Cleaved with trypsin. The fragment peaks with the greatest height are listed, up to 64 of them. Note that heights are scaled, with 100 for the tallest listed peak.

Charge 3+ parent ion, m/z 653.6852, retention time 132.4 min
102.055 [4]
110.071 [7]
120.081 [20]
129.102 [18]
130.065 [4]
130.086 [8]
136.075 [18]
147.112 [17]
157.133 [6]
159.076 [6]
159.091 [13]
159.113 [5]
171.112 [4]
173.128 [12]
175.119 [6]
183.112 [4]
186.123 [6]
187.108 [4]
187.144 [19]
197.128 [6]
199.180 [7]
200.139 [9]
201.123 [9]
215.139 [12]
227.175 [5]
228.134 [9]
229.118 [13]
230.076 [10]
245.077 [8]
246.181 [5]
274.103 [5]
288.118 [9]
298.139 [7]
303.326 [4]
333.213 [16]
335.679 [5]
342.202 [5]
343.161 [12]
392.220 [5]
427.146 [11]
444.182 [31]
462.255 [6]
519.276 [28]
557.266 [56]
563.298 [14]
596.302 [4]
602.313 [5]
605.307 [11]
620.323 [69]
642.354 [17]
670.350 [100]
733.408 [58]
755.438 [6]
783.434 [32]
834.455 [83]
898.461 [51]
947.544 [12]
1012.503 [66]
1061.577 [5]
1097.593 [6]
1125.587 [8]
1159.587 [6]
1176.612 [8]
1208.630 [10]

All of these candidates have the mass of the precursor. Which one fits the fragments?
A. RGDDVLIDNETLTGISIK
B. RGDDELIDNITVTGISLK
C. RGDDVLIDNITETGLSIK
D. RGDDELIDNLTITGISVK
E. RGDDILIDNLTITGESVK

Choose E, RGDDILIDNLTITGESVK. b and y ions that find a matching peak: 2 for A, 2 for B, 2 for C, 4 for D and 21 for E.

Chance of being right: 99%
Fragment ions:
ion	m/z
b6	670.350
y8	834.455
y6	620.323
b9	1012.503
y7	733.408
b5	557.266
b8	898.461
b7	783.434
b4	444.182
y5	519.276
internal LT-CO	187.144
y1-H2O	129.102
y1	147.112
a6	642.354
y3	333.213
b10²⁺	563.298
internal DI	229.118
internal LT	215.139
internal IDN	343.161
y9	947.544
b11-NH3²⁺	605.307
internal DN	230.076
b11-H2O	1208.630
internal NL-CO	200.139
internal NL	228.134
internal TGE	288.118
internal DI-CO	201.123
b10	1125.587
y1-NH3	130.086
y11	1176.612
internal IL-CO	199.180
a7	755.438
y4	462.255
internal LT-H2O	197.128
y11-NH3	1159.587
a10	1097.593
internal TG	159.076
b7²⁺	392.220
y2	246.181
internal IL	227.175
y10	1061.577
internal DIL	342.202
internal GES	274.103
internal SV-CO	159.113
b6²⁺	335.679
y6-H2O	602.313
internal SV	187.108
imm(E)	102.055